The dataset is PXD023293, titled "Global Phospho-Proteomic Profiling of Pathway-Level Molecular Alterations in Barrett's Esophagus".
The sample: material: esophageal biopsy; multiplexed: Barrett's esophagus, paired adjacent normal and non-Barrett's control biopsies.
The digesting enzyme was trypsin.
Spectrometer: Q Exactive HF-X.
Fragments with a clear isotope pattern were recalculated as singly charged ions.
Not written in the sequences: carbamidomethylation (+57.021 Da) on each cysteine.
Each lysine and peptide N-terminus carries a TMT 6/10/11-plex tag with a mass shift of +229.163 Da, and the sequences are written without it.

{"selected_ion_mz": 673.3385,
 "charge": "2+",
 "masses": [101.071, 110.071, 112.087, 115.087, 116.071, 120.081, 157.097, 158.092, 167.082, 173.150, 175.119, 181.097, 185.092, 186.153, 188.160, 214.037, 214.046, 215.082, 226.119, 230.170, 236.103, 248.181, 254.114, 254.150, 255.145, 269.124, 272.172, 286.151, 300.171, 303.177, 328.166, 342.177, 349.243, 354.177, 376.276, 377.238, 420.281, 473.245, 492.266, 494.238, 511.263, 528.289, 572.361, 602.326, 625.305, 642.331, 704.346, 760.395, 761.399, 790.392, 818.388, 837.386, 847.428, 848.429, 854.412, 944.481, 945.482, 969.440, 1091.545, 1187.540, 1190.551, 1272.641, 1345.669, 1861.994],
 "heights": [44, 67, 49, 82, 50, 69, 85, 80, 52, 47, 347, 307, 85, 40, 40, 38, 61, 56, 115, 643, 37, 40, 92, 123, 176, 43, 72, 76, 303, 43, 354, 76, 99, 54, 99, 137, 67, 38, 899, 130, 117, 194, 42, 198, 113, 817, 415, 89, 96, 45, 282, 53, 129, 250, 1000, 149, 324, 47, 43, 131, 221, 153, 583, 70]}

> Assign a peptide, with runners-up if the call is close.
#1 FDPDNPQQR (99%)

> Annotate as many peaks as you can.
y1 at 175.119; y2 at 303.177; y4 at 528.289; y5 at 642.331; y7 at 854.412; y8 at 969.440; b1 at 377.238; b2 at 492.266; b4 at 704.346; b5 at 818.388; y1-NH3 at 158.092; y2-NH3 at 286.151; y4-NH3 at 511.263; y5-NH3 at 625.305; y7-NH3 at 837.386; a1 at 349.243; a5 at 790.392; parent at 1345.669; PQ internal at 226.119; PQQ internal at 354.177; immonium Q at 101.071; immonium R-NH3 at 112.087; immonium F at 120.081; whole tag at 230.170

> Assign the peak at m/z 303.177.
m/z 303.177 is identified as y2, representing the last 2 residues (QR), charge 1+.

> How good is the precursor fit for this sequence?
That is an error of -0.1 ppm, since the calculated m/z is 673.3385.

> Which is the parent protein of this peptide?
Ultra-long-chain fatty acid omega-hydroxylase (CYP4F22, Q6NT55), residues 452 to 460.

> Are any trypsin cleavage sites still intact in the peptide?
None.